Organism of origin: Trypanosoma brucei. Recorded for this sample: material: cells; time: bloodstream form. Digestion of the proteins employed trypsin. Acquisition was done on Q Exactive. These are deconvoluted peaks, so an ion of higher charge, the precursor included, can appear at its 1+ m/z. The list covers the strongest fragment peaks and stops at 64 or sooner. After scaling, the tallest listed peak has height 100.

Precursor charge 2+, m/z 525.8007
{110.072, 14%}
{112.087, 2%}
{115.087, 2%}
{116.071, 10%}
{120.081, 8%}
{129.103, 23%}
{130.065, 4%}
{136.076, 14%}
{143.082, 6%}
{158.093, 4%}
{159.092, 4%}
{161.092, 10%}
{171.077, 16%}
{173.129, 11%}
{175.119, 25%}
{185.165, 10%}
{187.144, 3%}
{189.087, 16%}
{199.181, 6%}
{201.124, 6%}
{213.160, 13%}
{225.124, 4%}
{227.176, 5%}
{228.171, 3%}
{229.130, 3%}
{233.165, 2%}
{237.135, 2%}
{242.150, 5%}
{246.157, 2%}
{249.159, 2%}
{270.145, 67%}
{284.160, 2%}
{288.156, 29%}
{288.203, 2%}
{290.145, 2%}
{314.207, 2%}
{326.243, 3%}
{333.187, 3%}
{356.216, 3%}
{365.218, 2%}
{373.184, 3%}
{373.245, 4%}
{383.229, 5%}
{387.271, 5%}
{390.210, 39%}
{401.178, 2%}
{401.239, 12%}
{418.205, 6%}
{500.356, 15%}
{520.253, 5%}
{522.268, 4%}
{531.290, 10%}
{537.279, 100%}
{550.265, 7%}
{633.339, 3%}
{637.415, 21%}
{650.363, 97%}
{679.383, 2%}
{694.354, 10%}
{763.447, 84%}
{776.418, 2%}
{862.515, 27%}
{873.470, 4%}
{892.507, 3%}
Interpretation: STVLLFGSAR
Probability correct: 0.99
Other possibilities: nothing close
Modified residues: none
Formula: C47H79N13O14
Share of listed intensity explained: 75%
Bonds covered: 8 of 9
From protein: Lysine decarboxylase-like protein (Tb05.30H13.580, Q57VB7)
Protein positions: 63-72
Stretches of unproven order: S1-T2
Matched peaks:
m/z 112.087: imm(R-NH3)
m/z 120.081: imm(F)
m/z 158.093: y1-NH3
m/z 161.092: a2
m/z 171.077: b2-H2O
m/z 173.129: int TV-CO
m/z 175.119: y1
m/z 185.165: int VL-CO
m/z 189.087: b2
m/z 199.181: int LL-CO
m/z 201.124: int TV
m/z 213.160: int VL
m/z 227.176: int LL
m/z 229.130: y2-NH3
m/z 246.157: y2
m/z 270.145: b3-H2O
m/z 288.156: b3
m/z 314.207: int TVL
m/z 326.243: int VLL
m/z 333.187: y3
m/z 373.184: y4-NH3
m/z 373.245: a4
m/z 383.229: b4-H2O
m/z 390.210: y4
m/z 401.239: b4
m/z 520.253: y5-NH3
m/z 537.279: y5
m/z 633.339: y6-NH3
m/z 650.363: y6
m/z 763.447: y7
m/z 862.515: y8